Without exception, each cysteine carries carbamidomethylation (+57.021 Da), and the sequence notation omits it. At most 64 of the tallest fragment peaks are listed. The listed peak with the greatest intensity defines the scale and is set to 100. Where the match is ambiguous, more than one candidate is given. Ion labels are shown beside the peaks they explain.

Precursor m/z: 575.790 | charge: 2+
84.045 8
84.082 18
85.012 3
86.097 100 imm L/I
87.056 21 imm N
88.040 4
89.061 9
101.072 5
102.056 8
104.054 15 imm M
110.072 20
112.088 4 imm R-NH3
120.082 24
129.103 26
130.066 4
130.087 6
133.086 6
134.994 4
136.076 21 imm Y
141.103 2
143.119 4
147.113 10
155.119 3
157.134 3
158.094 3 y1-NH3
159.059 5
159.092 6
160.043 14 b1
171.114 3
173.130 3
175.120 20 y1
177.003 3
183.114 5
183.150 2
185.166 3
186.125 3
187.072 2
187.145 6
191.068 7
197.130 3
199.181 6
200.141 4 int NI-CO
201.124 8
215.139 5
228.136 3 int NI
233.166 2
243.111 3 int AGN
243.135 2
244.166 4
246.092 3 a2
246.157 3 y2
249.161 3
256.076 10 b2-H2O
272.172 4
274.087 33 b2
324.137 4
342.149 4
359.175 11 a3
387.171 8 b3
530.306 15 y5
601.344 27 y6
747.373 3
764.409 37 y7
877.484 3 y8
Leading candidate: [Formyl]-MNIYAGNLAR 90%
PTMs: formylation on the N-terminus
Explained intensity: 58%
Backbone bonds with an ion: 7 of 9
From protein: RNA binding protein (rdb1, Q1PYP7)
Precursor neutral mass: 1149.565 Da

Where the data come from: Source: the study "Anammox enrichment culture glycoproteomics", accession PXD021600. The study covers Candidatus Kuenenia stuttgartensis and Candidatus Brocadia sapporoensis. Sample details: material: enrichment culture biomass. The digesting enzyme was trypsin. MS/MS on Q Exactive, fragmentation by HCD.